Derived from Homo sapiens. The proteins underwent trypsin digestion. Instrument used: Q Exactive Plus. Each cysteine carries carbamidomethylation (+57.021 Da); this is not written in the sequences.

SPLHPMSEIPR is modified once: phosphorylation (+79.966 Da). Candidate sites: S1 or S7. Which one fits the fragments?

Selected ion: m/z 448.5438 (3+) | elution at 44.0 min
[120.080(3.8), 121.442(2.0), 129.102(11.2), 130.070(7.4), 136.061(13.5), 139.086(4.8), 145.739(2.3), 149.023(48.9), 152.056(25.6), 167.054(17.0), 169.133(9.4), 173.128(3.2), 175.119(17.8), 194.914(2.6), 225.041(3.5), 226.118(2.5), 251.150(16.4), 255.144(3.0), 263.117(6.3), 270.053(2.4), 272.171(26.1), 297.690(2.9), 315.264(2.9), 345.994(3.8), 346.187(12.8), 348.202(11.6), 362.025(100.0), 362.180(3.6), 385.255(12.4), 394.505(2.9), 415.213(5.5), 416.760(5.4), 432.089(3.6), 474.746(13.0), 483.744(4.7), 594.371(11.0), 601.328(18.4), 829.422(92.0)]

Compatible with y7(2+) at 415.213, y5 at 601.328 and y7 at 829.422: S1. Not compatible: S7. The modification lies on S1, hence S(ph)PLHPMSEIPR.

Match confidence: high
Assigned peaks: y1 (175.119) | y2-NH3 (255.144) | y2 (272.171) | internal PLH (348.202) | y3 (385.255) | y7(2+) (415.213) | y8(2+) (483.744) | y5 (601.328) | y7 (829.422)